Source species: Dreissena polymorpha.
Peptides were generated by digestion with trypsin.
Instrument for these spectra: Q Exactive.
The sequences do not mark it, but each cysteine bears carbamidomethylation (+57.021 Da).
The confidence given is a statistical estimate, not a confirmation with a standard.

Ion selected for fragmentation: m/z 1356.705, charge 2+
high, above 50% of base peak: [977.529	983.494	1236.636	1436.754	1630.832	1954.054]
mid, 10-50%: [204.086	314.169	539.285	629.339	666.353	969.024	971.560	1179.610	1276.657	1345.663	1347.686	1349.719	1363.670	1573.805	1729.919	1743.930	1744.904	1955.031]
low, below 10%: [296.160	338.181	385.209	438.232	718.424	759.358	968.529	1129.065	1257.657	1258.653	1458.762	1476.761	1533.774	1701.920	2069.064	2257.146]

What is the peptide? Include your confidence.
ELAAATSDPLLGHSIGPVPGYGATVYR 99%

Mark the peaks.
338.181 y2
666.353 y6
983.494 y9
1179.610 y11
1236.636 y12
1349.719 y13
1436.754 y14
1573.805 y15
1743.930 y17
1954.054 y19
977.529 y19++
2069.064 y20
2257.146 y22
1129.065 y22++
314.169 b3
385.209 b4
759.358 b8
1276.657 b13
1363.670 b14
1476.761 b15
1533.774 b16
1630.832 b17
1729.919 b18
968.529 y19-H2O++
969.024 y19-NH3++
296.160 b3-H2O
438.232 b5-H2O
539.285 b6-H2O
1258.653 b13-H2O
1345.663 b14-H2O
1458.762 b15-H2O
1701.920 a18
1347.686 precursor-H2O++

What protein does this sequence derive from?
RRM domain-containing protein (DPMN_181883, A0A9D4DEH4), residues 328 to 354.

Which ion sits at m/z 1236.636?
m/z 1236.636 = y12; the last 12 residues (GPVPGYGATVYR), charge 1+.